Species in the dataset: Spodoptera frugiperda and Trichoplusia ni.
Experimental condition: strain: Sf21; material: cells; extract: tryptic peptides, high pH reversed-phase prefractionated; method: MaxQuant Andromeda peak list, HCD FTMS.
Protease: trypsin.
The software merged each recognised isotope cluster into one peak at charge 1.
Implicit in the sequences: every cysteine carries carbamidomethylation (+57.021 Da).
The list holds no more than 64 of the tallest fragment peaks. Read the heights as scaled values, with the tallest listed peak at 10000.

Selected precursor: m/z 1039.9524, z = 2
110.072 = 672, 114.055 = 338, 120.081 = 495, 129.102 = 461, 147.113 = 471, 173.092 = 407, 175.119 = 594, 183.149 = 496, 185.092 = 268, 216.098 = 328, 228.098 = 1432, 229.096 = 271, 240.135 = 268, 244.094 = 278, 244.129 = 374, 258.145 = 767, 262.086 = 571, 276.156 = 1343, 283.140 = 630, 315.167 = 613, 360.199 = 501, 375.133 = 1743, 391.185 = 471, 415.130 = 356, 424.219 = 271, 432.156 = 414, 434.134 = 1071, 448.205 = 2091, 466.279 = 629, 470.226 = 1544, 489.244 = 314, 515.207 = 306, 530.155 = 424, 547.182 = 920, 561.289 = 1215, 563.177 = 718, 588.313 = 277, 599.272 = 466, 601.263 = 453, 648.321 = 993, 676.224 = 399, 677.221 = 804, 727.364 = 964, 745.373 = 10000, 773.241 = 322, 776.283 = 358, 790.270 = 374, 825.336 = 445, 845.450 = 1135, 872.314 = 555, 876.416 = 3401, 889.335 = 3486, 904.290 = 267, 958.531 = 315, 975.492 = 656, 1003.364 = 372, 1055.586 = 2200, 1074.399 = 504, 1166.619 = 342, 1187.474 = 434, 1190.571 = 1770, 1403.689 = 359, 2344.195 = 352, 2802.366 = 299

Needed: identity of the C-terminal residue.
Lysine, written K.

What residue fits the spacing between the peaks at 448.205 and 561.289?
The spacing comes out at 113.084. That corresponds to leucine or isoleucine (L/I), residue mass 113.084.

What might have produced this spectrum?
(+42.01)-ANM(+15.99)GDENVSQVMPSLGDEK (99%)

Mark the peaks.
b1 114.06
y1-H2O 129.10
y1 147.11
PS internal 185.09
SQ internal 216.10
b2 228.10
EN internal 244.09
y2-H2O 258.15
NM(+15.99) internal 262.09
y2 276.16
VSQ internal 315.17
b3 375.13
y3 391.19
b4-NH3 415.13
b4 432.16
NM(+15.99)GD internal 434.13
y4 448.21
PSLGD internal 470.23
b5-NH3 530.16
b5 547.18
y5 561.29
PSLGDE internal 599.27
y6 648.32
b6 676.22
y7-H2O 727.36
y7 745.37
b7-NH3 773.24
b7 790.27
b8-CH4SO 825.34
b8-NH3 872.31
y8 876.42
b8 889.34
y9 975.49
y11 1190.57
y13 1403.69

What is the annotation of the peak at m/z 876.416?
At m/z 876.416 the ion is y8, which denotes the last 8 residues (MPSLGDEK), charge 1+.